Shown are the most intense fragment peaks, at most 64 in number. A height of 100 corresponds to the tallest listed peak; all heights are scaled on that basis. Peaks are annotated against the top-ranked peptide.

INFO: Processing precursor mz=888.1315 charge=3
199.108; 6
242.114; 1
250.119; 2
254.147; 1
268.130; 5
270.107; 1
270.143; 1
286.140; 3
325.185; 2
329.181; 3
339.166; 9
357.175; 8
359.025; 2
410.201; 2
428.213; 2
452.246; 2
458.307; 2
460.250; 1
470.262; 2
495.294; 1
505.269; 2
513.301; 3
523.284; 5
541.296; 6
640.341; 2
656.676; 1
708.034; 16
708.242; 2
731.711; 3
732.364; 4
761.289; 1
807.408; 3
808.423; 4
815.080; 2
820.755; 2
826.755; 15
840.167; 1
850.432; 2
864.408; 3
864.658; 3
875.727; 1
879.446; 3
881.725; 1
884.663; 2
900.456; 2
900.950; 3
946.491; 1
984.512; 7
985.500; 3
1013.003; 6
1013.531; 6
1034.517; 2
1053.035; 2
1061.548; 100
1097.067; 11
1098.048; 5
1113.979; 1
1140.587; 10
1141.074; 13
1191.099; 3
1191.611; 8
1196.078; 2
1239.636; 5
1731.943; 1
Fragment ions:
458.307	y4
807.408	y16++
900.456	y18++
984.512	y20++
1013.003	y21++
1061.548	y22++
1097.067	y23++
1140.587	y24++
1191.099	y25++
1239.636	y26++
826.755	y26+++
850.432	y27+++
470.262	b5
541.296	b6
946.491	b21++
329.181	y6-NH3++
640.341	y12-H2O++
1053.035	y22-NH3++
452.246	b5-H2O
523.284	b6-H2O
513.301	a6
199.108	int(PT)
242.114	int(SGP)
268.130	int(PTS-H2O)
270.143	int(APT)
286.140	int(PTS)
357.175	int(APTS)
410.201	int(PGPAS)
1191.611	y25++ M+1
Candidate peptides:
  LAPTSAPGPASVASSASGPERPSEAVLR (0.90)
PTMs: none; Formula: C113H188N34O40; Theoretical neutral mass: 2661.3722 Da; Precursor mass error: +0.2 ppm; Bond coverage: 12 of 27; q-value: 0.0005; From protein: A-kinase anchoring protein 17A (Akap17a, A0AAA9WW07); Protein positions: 204-231; Organism: Mus musculus

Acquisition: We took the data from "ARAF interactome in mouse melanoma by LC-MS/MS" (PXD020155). The biological source of the sample is Mus musculus. Recorded for this sample: strain: NRAS-mutated mouse melanoma cells; material: cultured melanoma cells; medium: HAM F-12 with 10% fetal bovine serum; extract: anti-ARAF immunoprecipitation, on-bead tryptic digest. The peptides come from proteins digested with trypsin. Spectra from Q Exactive HF-X, fragmentation method HCD.